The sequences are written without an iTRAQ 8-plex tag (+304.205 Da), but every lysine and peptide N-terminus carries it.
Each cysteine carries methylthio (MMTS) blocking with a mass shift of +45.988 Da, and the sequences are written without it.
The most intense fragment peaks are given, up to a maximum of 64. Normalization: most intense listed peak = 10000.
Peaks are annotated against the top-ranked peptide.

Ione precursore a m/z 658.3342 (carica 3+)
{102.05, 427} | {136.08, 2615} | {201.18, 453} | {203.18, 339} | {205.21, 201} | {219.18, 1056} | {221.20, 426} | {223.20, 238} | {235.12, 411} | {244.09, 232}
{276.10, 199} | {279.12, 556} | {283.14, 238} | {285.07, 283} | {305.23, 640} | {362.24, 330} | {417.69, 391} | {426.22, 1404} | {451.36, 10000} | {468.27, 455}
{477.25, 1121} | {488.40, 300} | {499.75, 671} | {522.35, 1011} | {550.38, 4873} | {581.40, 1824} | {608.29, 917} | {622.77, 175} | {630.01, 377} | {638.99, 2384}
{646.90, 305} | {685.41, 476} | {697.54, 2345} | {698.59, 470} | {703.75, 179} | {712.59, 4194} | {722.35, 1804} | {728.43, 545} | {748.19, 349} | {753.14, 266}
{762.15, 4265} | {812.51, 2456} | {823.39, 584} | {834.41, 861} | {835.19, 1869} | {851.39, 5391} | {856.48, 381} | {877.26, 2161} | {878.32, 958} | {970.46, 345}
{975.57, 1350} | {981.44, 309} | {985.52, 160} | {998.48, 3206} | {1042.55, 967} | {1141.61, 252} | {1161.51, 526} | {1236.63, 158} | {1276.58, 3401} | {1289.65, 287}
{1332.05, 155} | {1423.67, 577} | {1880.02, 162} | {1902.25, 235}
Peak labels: 451.36 = y1 +K; 550.38 = y2 +V; 697.54 = y3 +F; 812.51 = y4 +D; 975.57 = y5 +Y; 488.40 = y5^2; 362.24 = b1 +G; 477.25 = b2 +D; 608.29 = b3 +M; 722.35 = b4 +N; 851.39 = b5 +E; 426.22 = b5^2; 998.48 = b6 +F; 499.75 = b6^2; 1161.51 = b7 +Y; 581.40 = b7^2; 1276.58 = b8 +D; 638.99 = b8^2; 1423.67 = b9 +F; 712.59 = b9^2; 762.15 = b10^2 +V; 834.41 = b5-NH3; 981.44 = b6-NH3; 630.01 = b8-H2O^2; 136.08 = imm. Y; 698.59 = y3+i
Match: GDMNEFYDFVK
Chance of being right: 0.99
Not ruled out: -
PTMs: only the fixed ones
Mass error: -2.7 ppm
Share of listed intensity explained: 76%
Precursor neutral mass: 1971.981 Da
Peptide ends: one end was not made by the enzyme

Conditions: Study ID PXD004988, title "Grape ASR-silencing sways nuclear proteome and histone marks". The analysed material came from Vitis vinifera. Sample details: strain: 41B embryogenic cell line; material: nuclei of embryogenic suspension cells; medium: half-strength MS medium with glycerol, maltose and naphthoxyacetic acid; extract: NaCl fraction (nucleosolic proteins); itraq mix: wild type (4 channels) and VvMSA-RNAi (4 channels). The digestion used trypsin. Spectra from LTQ Orbitrap Velos. Fragment tolerance: 0.5 m/z.